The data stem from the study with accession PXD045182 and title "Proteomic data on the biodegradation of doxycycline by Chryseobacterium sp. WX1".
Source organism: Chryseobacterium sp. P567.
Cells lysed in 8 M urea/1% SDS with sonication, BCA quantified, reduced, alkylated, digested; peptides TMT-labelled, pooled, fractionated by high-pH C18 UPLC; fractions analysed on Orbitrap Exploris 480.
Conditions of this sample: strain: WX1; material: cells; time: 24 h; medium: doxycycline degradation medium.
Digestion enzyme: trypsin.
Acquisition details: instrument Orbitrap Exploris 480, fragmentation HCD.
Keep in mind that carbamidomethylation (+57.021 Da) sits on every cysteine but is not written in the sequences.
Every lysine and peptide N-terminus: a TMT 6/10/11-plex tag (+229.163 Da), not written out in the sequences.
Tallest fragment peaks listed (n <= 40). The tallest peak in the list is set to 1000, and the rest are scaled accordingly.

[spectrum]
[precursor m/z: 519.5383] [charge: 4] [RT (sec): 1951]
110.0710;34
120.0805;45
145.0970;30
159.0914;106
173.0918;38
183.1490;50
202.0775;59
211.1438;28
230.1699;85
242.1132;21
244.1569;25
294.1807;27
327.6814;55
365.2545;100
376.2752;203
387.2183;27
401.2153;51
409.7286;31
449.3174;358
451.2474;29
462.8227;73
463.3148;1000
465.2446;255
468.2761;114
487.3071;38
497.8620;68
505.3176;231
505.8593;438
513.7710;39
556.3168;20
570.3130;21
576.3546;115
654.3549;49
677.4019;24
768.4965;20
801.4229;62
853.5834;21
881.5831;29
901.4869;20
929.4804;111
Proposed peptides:
  THWFQPLTGTTAEK (99%)
Chemical formula: C90[13C]8H149N21[15N]2O26 | Mass error: -0.6 ppm | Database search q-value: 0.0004 | Neutral mass: 2074.124 Da | Stretches of unproven order: T1-H2, T8-T10
Fragment ions:
110.0710: imm. H
120.0805: imm. F
159.0914: imm. W
230.1699: tag ion
244.1569: y2-H2O 2+
327.6814: b3 2+
376.2752: y1
401.2153: b4 2+
409.7286: y6-NH3 2+
465.2446: b5 2+
468.2761: b2
487.3071: y2-H2O
505.3176: y2
513.7710: b6 2+
570.3130: b7 2+
576.3546: y3
654.3549: b3
677.4019: y4
801.4229: b4
901.4869: a5
929.4804: b5